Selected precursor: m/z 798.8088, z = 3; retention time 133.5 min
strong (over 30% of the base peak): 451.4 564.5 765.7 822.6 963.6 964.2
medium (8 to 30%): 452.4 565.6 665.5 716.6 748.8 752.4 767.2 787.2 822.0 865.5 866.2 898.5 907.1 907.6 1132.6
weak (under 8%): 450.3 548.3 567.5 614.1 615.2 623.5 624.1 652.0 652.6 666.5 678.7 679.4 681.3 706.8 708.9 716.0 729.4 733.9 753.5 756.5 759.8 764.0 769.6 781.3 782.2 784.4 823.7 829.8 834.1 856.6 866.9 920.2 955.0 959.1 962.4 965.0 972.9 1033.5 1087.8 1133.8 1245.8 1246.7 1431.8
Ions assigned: y1 (451.4), y2 (564.5), y3 (665.5), y4 (752.4), y5 (865.5), b7 (1033.5), b8 (1132.6), b11++ (716.0), b12++ (765.7), b13++ (822.0), b15-H2O++ (907.1), b16-H2O++ (963.6), y1 13C (452.4), y2 13C (565.6), y3 13C (666.5), y4 13C (753.5), b8 13C (1133.8)
Best candidate: [+304.2071]-VLTGNDEVIGQVLSTLK[+304.2071] - 99%
PTMs: a TMTpro tag on the N-terminus and a TMTpro tag on K17 | Chemical formula: C94[13C]14H186N22[15N]4O33 | Monoisotopic mass: 2393.4027 Da | Error: +0.8 ppm | Share of listed intensity explained: 49% | Cleavages seen: 8 of 16 | Protein: V-type proton ATPase subunit S1 (Atp6ap1, Q9R1Q9) | Position in protein: 189-205 | Observed mass: 2393.405 Da

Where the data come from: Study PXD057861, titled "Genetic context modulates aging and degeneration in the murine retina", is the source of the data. Species of origin: Mus musculus. The sample: material: retina; mixed conditions: nine mouse strains at 4, 12 and 18 months, both sexes, plus pooled carrier channel. Protease for the digest: trypsin. Instrument used: Orbitrap Eclipse. Fragmentation used: CID. MS2 resolution: low (0.5 m/z tolerance).